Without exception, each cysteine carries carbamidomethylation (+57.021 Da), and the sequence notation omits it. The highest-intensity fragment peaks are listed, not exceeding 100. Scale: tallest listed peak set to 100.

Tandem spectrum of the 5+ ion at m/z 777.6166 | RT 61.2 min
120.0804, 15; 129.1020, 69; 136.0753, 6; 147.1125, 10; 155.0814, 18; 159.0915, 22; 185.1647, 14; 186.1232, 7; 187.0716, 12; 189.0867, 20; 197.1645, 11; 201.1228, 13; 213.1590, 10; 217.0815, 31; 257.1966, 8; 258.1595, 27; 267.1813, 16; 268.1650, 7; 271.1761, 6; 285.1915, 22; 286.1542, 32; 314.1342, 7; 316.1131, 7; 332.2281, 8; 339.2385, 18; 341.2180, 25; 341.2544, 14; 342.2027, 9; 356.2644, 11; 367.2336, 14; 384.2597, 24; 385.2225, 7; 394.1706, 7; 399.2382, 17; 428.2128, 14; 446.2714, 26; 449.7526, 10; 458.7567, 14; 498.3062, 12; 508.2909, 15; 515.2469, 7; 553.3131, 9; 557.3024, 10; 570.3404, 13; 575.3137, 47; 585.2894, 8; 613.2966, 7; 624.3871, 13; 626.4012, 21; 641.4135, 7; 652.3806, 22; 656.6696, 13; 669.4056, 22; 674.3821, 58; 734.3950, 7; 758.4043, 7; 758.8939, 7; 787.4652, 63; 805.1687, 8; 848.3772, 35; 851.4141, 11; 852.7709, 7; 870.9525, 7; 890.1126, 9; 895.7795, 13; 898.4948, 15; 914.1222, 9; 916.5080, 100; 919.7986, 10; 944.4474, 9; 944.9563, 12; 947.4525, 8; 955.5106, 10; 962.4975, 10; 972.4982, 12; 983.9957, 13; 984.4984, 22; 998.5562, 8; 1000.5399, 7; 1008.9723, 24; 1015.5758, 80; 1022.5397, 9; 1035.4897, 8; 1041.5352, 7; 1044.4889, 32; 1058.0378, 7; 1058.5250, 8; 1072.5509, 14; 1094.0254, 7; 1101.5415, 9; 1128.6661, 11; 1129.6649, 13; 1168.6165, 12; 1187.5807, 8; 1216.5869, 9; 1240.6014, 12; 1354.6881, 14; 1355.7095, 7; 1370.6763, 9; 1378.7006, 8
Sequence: (carb)-KLVWVPSDKSGFEPASLKEEVGEEAIVELVENGKK
Estimated confidence: almost certain
Lower-ranked matches: none found
Modified residues: carbamylation on the N-terminus
Neutral mass: 3883.047 Da
Order not fixed by the main ion series: K1-L2, P6-E13, P14-L17, K18-E23, G33-K34
Fragment matches: Imm-F 120.0804; y1-H2O 129.1020; y1 147.1125; Imm-W 159.0915; internal-LV-CO 185.1647; internal-GK 186.1232; internal-GE 187.0716; internal-SL 201.1228; internal-LV 213.1590; a2 257.1966; internal-VW-CO 258.1595; b2-H2O 267.1813; b2-NH3 268.1650; b2 285.1915; internal-VW 286.1542; internal-GEE 316.1131; y3 332.2281; internal-IVE 342.2027; a3 356.2644; b3-NH3 367.2336; b3 384.2597; internal-VWV 385.2225; internal-LVW 399.2382; internal-PSDK 428.2128; y4 446.2714; y8-H2O 2+ 449.7526; y8 2+ 458.7567; internal-LVWV 498.3062; y9 2+ 508.2909; internal-PSDKS 515.2469; b4-NH3 553.3131; y5-H2O 557.3024; b4 570.3404; y5 575.3137; a5 641.4135; b5-NH3 652.3806; b5 669.4056; y6 674.3821; b13 2+ 758.8939; y7 787.4652; b23 3+ 852.7709; b24 3+ 895.7795; y8-H2O 898.4948; y8 916.5080; y9-NH3 998.5562; y18 2+ 1000.5399; y9 1015.5758; y30 3+ 1072.5509; y10 1128.6661; y10 isotope 1129.6649; b25 2+ 1378.7006

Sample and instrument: The sample under study is from Homo sapiens. Experimental condition: clinical group: histologically normal; time: fetal; material: heart; extract: basic reversed-phase peptide fractionation; method: basic reversed-phase fractionation, LTQ Orbitrap Elite; fraction: 07. Digest: trypsin. The peptide ions were fragmented by HCD.